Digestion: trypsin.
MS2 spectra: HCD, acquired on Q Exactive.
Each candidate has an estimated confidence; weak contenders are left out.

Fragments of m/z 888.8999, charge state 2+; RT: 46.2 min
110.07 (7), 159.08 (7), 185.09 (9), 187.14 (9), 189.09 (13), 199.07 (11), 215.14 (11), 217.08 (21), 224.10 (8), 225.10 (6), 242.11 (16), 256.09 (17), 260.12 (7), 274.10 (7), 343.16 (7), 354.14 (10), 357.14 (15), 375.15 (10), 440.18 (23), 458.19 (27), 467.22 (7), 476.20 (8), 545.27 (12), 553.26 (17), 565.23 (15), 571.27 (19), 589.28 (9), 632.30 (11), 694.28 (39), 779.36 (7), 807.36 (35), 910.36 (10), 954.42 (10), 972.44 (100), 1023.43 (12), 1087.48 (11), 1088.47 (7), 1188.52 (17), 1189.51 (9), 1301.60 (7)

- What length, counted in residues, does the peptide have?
  A total of 17 residues.

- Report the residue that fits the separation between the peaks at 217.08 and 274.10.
  Between the peaks lies a gap of 57.02, matching glycine (G), for which the residue mass is 57.02.

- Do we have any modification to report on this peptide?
  No.

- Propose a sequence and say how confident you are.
  DTGTTLTDPGGESHELF, probability 99%

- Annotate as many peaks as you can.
  immonium H at 110.07; TG internal at 159.08; TL-CO internal at 187.14; a2 at 189.09; b2-H2O at 199.07; TL internal at 215.14; b2 at 217.08; SH internal at 225.10; TGT-H2O internal at 242.11; b3-H2O at 256.09; TGT internal at 260.12; b3 at 274.10; ESH internal at 354.14; b4-H2O at 357.14; b4 at 375.15; b5-H2O at 458.19; SHEL internal at 467.22; b5 at 476.20; y4 at 545.27; PGGESH internal at 565.23; b6-H2O at 571.27; b6 at 589.28; y5 at 632.30; y9-H2O at 954.42; y9 at 972.44; y10 at 1087.48; y11 at 1188.52; y12 at 1301.60

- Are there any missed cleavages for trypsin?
  It has none.

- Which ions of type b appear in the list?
  b2, b3, b4, b5 and b6.

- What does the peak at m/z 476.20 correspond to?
  It is b5 at m/z 476.20: the first 5 residues (DTGTT), charge 1+.